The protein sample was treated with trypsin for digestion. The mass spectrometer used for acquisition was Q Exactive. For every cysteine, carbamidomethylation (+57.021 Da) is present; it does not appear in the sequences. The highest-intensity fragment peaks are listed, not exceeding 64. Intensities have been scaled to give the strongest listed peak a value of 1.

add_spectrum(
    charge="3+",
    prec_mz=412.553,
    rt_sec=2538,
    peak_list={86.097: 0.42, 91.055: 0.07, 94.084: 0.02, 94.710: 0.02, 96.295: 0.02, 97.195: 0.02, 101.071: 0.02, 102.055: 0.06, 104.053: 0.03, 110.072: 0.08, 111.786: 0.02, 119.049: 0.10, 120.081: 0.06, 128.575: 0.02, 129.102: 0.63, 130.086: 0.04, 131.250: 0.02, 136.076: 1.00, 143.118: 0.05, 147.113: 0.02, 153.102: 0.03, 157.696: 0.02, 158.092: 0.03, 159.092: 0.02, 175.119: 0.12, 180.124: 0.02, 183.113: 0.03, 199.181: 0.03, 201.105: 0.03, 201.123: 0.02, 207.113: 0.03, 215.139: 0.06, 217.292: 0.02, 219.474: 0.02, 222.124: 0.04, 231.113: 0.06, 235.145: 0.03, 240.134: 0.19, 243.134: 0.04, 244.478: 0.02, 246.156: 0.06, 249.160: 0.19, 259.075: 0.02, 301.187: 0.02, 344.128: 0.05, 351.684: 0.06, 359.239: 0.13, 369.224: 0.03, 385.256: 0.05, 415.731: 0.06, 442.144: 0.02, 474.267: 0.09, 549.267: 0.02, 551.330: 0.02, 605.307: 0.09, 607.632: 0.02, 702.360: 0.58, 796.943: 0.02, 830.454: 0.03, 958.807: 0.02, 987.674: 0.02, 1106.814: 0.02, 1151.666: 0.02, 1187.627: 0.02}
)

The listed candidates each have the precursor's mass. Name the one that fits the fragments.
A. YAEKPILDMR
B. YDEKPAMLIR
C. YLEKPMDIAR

Select C (YLEKPMDIAR).

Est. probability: 99%
Ion assignments:
| m/z | ion |
|---|---|
| 86.097 | immonium L/I |
| 102.055 | immonium E |
| 104.053 | immonium M |
| 136.076 | immonium Y |
| 158.092 | y1-NH3+ |
| 175.119 | y1+ |
| 180.124 | y3++ |
| 215.139 | internal LE-CO |
| 243.134 | internal LE |
| 246.156 | y2+ |
| 249.160 | a2+ |
| 344.128 | internal PMD |
| 351.684 | y6++ |
| 359.239 | y3+ |
| 415.731 | y7++ |
| 474.267 | y4+ |
| 605.307 | y5+ |
| 702.360 | y6+ |
| 830.454 | y7+ |